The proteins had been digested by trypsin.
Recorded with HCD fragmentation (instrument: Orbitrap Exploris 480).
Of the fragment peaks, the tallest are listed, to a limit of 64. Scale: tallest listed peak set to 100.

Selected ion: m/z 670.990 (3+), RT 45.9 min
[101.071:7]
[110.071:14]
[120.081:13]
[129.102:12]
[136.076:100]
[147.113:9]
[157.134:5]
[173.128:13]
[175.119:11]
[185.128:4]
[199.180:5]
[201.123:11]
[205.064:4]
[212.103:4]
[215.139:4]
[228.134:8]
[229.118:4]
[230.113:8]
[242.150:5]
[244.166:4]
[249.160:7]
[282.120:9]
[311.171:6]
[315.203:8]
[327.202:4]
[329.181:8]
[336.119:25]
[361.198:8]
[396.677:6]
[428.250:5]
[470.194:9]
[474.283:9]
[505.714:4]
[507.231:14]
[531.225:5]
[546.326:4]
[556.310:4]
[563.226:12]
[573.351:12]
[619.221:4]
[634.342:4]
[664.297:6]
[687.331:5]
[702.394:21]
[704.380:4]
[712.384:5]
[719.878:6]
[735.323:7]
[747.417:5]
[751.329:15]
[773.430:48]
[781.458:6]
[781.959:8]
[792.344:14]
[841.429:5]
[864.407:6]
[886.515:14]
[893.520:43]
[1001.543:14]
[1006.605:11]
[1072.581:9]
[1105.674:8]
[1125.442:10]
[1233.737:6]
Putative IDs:
#1 SGHPGAPMGM(+15.99)ADIAEVLWR (prob. 99%)
Modified residues: oxidation on M10
Molecular formula: C87H135N25O26S2
Intensity explained: 36%
Cleavages seen: 13 of 18
Neutral mass: 2009.948 Da
Assignments:
  110.071 immonium H
  175.119 y1
  282.120 b3
  361.198 y2
  396.677 b9++
  470.194 b10++
  474.283 y3
  505.714 b11++
  507.231 b6
  563.226 b12++
  573.351 y4
  619.221 internal PMGM(+15.99)AD
  702.394 y5
  735.323 b8
  773.430 y6
  792.344 b9
  886.515 y7
  1001.543 y8
  1072.581 y9
  1125.442 b12